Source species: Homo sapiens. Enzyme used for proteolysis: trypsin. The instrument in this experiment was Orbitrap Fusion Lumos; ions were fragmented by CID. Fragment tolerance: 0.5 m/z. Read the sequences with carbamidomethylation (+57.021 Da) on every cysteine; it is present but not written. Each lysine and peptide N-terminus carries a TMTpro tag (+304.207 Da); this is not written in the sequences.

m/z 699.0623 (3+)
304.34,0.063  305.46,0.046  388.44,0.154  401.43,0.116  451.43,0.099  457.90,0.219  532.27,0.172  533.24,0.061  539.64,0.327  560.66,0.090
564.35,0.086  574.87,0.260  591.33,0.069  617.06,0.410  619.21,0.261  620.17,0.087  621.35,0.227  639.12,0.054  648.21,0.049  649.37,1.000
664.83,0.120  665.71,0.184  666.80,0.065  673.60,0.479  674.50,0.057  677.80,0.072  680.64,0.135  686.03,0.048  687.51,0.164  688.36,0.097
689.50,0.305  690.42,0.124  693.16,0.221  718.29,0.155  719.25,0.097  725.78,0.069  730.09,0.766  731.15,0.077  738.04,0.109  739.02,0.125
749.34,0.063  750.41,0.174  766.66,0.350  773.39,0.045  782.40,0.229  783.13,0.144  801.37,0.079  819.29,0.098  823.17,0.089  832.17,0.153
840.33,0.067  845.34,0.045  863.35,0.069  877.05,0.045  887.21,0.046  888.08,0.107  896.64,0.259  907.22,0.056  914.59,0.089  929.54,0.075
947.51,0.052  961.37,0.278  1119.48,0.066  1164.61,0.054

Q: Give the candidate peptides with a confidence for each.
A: VGLNLLYAQTVSDIER
Probability: 0.99
Not ruled out: none close

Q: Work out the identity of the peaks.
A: 532.27 y4, 619.21 y5, 718.29 y6, 819.29 y7, 947.51 y8, 591.33 y10^2, 914.59 b6, 539.64 b7^2, 574.87 b8^2, 689.50 b10^2, 739.02 b11^2, 782.40 b12^2, 961.37 b15^2, 1164.61 y10-NH3, 680.64 b10-H2O^2, 730.09 b11-H2O^2, 896.64 b14^2 or b6-H2O, 693.16 p-H2O^3, 533.24 y4 13C, 620.17 y5 13C

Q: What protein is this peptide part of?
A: Sorting nexin-17 (SNX17, Q15036), residues 219 to 234.

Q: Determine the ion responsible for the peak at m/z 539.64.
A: The signal at m/z 539.64 corresponds to b7^2, namely the first 7 residues (VGLNLLY), charge 2+.

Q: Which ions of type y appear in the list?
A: y4, y5, y6, y7, y8 and y10.

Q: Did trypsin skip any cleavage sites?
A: No.